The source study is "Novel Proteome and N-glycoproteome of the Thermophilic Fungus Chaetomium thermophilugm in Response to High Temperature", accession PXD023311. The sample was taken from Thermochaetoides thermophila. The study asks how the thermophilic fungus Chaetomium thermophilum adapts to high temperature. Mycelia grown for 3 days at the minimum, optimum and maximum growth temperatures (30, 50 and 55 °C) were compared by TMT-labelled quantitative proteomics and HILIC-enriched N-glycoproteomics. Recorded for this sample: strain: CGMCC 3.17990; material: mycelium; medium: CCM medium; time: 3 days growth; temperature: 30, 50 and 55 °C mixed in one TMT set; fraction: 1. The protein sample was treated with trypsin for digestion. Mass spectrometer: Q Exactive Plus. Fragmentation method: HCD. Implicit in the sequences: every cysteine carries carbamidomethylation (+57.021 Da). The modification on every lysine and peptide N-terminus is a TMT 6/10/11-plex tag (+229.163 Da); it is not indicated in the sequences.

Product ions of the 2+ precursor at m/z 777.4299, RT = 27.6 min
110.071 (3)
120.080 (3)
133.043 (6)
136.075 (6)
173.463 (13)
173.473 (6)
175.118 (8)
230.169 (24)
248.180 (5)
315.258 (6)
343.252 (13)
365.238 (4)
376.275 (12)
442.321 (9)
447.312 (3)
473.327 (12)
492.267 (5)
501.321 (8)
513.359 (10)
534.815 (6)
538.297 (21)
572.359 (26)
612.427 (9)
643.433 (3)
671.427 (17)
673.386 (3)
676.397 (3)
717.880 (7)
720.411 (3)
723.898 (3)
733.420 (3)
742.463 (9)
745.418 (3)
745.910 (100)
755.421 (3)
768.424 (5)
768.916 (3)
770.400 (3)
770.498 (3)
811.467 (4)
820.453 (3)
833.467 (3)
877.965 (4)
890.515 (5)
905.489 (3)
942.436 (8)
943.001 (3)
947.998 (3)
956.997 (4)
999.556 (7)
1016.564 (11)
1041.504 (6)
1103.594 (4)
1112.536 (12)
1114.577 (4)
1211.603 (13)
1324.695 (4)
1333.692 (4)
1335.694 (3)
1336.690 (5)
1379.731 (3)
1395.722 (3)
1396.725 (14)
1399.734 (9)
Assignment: LVAVGTMDSYIR (very high, 99%)
Formula: C66[13C]4H117N16[15N]O20S | Theoretical neutral mass: 1552.8486 Da | Precursor error: -2.2 ppm | Intensity explained: 33% | Backbone bonds with an ion: 8 of 11 | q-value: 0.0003 | Precursor neutral mass: 1552.845 Da | Order not fixed by the main ion series: G5-T6, M7-D8, Y10-I11
Peaks accounted for:
110.071 (3) unassigned
120.080 (3) unassigned
133.043 (6) unassigned
136.075 (6) imm(Y)
173.463 (13) unassigned
173.473 (6) unassigned
175.118 (8) y1
230.169 (24) whole tag
248.180 (5) unassigned
315.258 (6) a1
343.252 (13) b1
365.238 (4) unassigned
376.275 (12) unassigned
442.321 (9) b2
447.312 (3) unassigned
473.327 (12) unassigned
492.267 (5) unassigned
501.321 (8) unassigned
513.359 (10) b3
534.815 (6) unassigned
538.297 (21) y4
572.359 (26) unassigned
612.427 (9) b4
643.433 (3) unassigned
671.427 (17) unassigned
673.386 (3) unassigned
676.397 (3) unassigned
717.880 (7) unassigned
720.411 (3) unassigned
723.898 (3) unassigned
733.420 (3) unassigned
742.463 (9) unassigned
745.418 (3) unassigned
745.910 (100) unassigned
755.421 (3) unassigned
768.424 (5) p-H2O(2+)
768.916 (3) p-NH3(2+)
770.400 (3) unassigned
770.498 (3) b6
811.467 (4) unassigned
820.453 (3) unassigned
833.467 (3) unassigned
877.965 (4) unassigned
890.515 (5) unassigned
905.489 (3) unassigned
942.436 (8) y8
943.001 (3) unassigned
947.998 (3) unassigned
956.997 (4) unassigned
999.556 (7) unassigned
1016.564 (11) b8
1041.504 (6) y9
1103.594 (4) b9
1112.536 (12) y10
1114.577 (4) unassigned
1211.603 (13) y11
1324.695 (4) unassigned
1333.692 (4) unassigned
1335.694 (3) unassigned
1336.690 (5) unassigned
1379.731 (3) b11
1395.722 (3) unassigned
1396.725 (14) unassigned
1399.734 (9) unassigned